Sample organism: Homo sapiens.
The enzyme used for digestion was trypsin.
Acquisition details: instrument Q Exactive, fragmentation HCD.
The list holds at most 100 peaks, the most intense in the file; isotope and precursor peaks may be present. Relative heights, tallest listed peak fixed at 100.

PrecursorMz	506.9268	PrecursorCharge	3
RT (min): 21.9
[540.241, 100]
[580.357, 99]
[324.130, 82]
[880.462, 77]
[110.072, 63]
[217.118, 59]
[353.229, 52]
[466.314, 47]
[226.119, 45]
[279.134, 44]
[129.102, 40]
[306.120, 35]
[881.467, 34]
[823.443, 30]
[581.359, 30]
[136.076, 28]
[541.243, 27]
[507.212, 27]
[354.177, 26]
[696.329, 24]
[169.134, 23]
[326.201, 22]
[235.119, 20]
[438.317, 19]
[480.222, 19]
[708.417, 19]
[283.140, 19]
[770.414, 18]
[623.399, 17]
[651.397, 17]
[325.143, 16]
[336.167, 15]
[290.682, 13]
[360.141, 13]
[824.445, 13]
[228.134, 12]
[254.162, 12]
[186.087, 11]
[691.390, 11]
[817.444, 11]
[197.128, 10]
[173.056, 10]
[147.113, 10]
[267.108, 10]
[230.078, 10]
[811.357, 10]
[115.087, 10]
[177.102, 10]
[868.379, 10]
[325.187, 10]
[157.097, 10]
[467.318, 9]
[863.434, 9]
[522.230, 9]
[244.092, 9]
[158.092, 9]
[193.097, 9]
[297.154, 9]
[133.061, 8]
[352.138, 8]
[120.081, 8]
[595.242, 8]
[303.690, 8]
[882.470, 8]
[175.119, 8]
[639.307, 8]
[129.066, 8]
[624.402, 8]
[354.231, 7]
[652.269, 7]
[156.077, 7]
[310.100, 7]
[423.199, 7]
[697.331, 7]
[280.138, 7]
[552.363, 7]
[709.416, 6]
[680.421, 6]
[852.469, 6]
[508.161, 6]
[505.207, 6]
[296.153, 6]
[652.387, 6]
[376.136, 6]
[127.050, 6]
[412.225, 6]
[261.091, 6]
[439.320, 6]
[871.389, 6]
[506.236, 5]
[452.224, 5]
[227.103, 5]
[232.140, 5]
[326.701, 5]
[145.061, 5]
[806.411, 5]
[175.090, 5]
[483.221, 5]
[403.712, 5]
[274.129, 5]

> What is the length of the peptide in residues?
It has 15 residues.

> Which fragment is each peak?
{"217.118": "y2 +PT", "354.177": "y3 +H", "483.221": "y4 +E", "540.241": "y5 +G", "639.307": "y6 +V", "696.329": "y7 +G", "811.357": "y8 +D", "868.379": "y9 +G", "254.162": "b2 +RP", "353.229": "b3 +V", "466.314": "b4 +I", "580.357": "b5 +N", "290.682": "b5 2+", "651.397": "b6 +A", "326.201": "b6 2+", "708.417": "b7 +G", "823.443": "b8 +D", "412.225": "b8 2+", "880.462": "b9 +G", "336.167": "y3-H2O", "522.230": "y5-H2O", "691.390": "b7-NH3", "806.411": "b8-NH3", "403.712": "b8-NH3 2+", "863.434": "b9-NH3", "438.317": "a4", "552.363": "a5", "623.399": "a6", "680.421": "a7", "852.469": "a9", "129.066": "internal AG", "129.102": "internal GV-CO", "145.061": "internal GD-CO", "157.097": "internal GV", "158.092": "internal NA-CO", "169.134": "internal PV-CO", "173.056": "internal GD", "186.087": "internal NA", "197.128": "internal PV", "228.134": "internal IN", "230.078": "internal GDG", "235.119": "internal HP", "244.092": "internal AGD", "267.108": "internal EH", "306.120": "internal GEH-H2O", "324.130": "internal GEH", "423.199": "internal VGEH", "110.072": "imm(H)", "326.701": "b6 2+ isotope", "354.231": "b3 isotope", "439.320": "a4 isotope", "467.318": "b4 isotope", "541.243": "y5 isotope", "581.359": "b5 isotope", "624.402": "a6 isotope", "697.331": "y7 isotope", "709.416": "b7 isotope", "824.445": "b8 isotope", "881.467": "b9 isotope", "882.470": "b9 2nd isotope"}

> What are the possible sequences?
RPVINAGDGVGEHPT 0.99

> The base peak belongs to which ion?
mz=540.241; ion=y5; description=the last 5 residues (GEHPT), charge 1+

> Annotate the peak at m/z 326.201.
The ion b6 2+ gives the peak at m/z 326.201; it corresponds to the first 6 residues (RPVINA), charge 2+.

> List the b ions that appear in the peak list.
b2, b3, b4, b5, b6, b7, b8 and b9.